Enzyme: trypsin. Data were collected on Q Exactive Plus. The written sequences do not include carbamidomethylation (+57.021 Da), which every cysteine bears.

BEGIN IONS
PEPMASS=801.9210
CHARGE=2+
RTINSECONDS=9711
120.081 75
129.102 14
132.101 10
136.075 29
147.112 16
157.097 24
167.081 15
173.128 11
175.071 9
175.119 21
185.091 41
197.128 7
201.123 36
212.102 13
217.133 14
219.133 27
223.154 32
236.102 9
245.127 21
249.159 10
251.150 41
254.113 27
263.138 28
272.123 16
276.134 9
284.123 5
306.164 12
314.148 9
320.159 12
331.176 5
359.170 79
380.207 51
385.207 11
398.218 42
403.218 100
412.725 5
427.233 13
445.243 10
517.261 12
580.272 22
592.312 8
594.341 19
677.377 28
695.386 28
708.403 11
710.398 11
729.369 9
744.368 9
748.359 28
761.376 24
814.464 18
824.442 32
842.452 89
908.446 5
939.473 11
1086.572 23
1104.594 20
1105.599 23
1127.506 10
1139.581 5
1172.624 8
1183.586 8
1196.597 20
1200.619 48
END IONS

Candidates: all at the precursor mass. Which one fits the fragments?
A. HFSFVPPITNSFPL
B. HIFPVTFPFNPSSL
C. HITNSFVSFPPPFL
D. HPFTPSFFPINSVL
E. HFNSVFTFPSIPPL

B
b and y ions matched in the spectrum: 1 for A, 14 for B, 3 for C, 1 for D and 1 for E.

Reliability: 0.99
Fragment ions:
132.101,y1
219.133,y2
306.164,y3
403.218,y4
517.261,y5
761.376,y7
908.446,y8
251.150,b2
398.218,b3
594.341,b5
695.386,b6
842.452,b7
1086.572,b9
1200.619,b10
201.123,y2-18
385.207,y4-18
380.207,b3-18
677.377,b6-18
824.442,b7-18
412.725,b7-18^2
1183.586,b10-17
223.154,a2
814.464,a7
1172.624,a10
157.097,internal PS-28
167.081,internal PS-18
175.071,internal SS
185.091,internal PS
197.128,internal PV
212.102,internal NP
217.133,internal FP-28
245.127,internal FP
254.113,internal PSS-18
272.123,internal PSS
359.170,internal PFN
445.243,internal FPVT
120.081,F immonium